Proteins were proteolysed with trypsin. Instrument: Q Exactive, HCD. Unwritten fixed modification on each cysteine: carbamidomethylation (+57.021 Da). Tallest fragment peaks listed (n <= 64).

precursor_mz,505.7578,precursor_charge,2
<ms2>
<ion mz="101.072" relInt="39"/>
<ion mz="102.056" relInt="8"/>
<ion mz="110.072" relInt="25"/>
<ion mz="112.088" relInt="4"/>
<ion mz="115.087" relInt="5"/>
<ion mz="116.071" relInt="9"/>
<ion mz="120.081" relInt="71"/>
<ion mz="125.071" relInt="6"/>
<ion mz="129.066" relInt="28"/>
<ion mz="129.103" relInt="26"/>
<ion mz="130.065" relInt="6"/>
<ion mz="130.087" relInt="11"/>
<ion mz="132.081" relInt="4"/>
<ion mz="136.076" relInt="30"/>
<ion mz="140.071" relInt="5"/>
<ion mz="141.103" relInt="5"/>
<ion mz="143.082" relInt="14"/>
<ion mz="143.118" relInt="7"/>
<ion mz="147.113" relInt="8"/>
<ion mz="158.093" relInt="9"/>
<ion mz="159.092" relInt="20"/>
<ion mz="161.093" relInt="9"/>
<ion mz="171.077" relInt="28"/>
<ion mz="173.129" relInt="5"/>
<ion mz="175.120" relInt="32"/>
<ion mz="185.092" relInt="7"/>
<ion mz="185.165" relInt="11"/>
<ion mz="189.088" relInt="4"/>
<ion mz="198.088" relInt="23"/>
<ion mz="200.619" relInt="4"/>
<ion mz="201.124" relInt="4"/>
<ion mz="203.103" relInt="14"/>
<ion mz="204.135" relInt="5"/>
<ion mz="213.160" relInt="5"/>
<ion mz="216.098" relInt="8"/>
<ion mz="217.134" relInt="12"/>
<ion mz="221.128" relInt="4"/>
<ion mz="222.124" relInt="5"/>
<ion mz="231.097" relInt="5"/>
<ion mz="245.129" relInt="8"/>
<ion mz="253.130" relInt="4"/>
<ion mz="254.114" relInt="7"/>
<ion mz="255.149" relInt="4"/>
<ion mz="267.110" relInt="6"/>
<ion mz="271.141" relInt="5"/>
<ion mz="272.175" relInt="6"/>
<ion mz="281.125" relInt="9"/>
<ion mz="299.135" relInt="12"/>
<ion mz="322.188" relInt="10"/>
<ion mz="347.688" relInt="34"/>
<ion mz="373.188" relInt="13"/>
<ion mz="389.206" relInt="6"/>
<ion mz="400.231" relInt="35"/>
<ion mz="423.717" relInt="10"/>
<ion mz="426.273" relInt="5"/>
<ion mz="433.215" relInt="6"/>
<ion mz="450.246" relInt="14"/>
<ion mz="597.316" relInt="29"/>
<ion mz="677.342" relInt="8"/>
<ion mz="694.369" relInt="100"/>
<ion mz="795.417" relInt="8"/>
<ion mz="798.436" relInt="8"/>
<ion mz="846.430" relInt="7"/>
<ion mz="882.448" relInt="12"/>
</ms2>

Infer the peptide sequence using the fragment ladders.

Charge 2+ and m/z 505.7578 put the neutral mass of the precursor at 1009.501 Da.

y ladder (C-terminus first), start = water + proton (19.018):
y1 175.120: +156.102 = R
y2 322.188: +147.068 = F
y3 450.246: +128.058 = Q
y4 597.316: +147.070 = F
y5 694.369: +97.053 = P
y6 795.417: +101.048 = T
y7 882.448: +87.031 = S
Subtract the last y ion from the whole peptide (MH+): 128.06 = possibly Q, or A + G (order not shown)

With a proton (1.007) as the starting point, the b ladder from the N-terminus reads:
b 129.066: +128.059 = possibly Q, or A + G (order not shown)
b 216.098: +87.032 = S

Combined: [gap 128.059]STPFQFR. These steps give only the mass of each gap.

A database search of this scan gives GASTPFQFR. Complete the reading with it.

128.059: GA, 128.059 by calculation
The whole peptide comes to 1009.498 Da, against 1009.501 measured.

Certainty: 0.99
Annotation: {"101.072": "a2", "112.088": "imm. R-NH3", "120.081": "imm. F", "129.066": "b2", "158.093": "y1-NH3", "161.093": "int ST-CO", "171.077": "int ST-H2O", "175.120": "y1", "189.088": "int ST", "198.088": "b3-H2O", "216.098": "b3", "217.134": "int PF-CO", "245.129": "int PF", "299.135": "b4-H2O", "322.188": "y2", "347.688": "y5++", "373.188": "int PFQ", "389.206": "y6-H2O++", "450.246": "y3", "597.316": "y4", "677.342": "y5-NH3", "694.369": "y5", "795.417": "y6", "882.448": "y7"}